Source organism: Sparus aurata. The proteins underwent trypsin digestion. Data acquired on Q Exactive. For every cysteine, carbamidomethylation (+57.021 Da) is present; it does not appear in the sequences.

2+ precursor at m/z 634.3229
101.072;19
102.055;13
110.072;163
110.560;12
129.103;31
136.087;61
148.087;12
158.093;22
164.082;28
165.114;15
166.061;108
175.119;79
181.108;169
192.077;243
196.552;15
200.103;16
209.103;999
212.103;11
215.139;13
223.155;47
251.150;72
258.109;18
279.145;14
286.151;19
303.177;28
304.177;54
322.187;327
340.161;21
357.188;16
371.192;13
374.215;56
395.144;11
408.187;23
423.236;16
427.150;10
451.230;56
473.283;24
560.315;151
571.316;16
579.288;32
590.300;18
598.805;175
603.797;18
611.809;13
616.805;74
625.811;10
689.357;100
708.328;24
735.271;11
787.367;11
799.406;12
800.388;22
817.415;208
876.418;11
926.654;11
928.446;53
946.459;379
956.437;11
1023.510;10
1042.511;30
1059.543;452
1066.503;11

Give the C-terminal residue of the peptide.
Arginine (R)

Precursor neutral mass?
1266.631 Da, obtained as 2 × (m/z − 1.00728).

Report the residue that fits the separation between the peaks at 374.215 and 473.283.
The match is valine (V): gap 99.068, residue mass 99.068.

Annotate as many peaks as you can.
175.119 is y1; 303.177 is y2; 374.215 is y3; 473.283 is y4; 560.315 is y5; 689.357 is y6; 817.415 is y7; 946.459 is y8; 1059.543 is y9; 598.805 is y10(2+); 209.103 is b2; 322.187 is b3; 451.230 is b4; 579.288 is b5; 708.328 is b6; 158.093 is y1-NH3; 286.151 is y2-NH3; 357.188 is y3-NH3; 799.406 is y7-H2O; 800.388 is y7-NH3; 928.446 is y8-H2O; 1042.511 is y9-NH3; 304.177 is b3-H2O; 876.418 is b8-H2O; 181.108 is a2; 423.236 is a4; 625.811 is precursor-NH3(2+); 200.103 is internal AQ; 223.155 is internal HL-CO; 251.150 is internal HL; 258.109 is internal EQ; 371.192 is internal LEQ; 101.072 is imm. Q; 102.055 is imm. E; 110.072 is imm. H

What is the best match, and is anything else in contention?
AHLEQESVAQR
ID confidence: 99%

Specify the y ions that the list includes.
y1, y2, y3, y4, y5, y6, y7, y8, y9 and y10.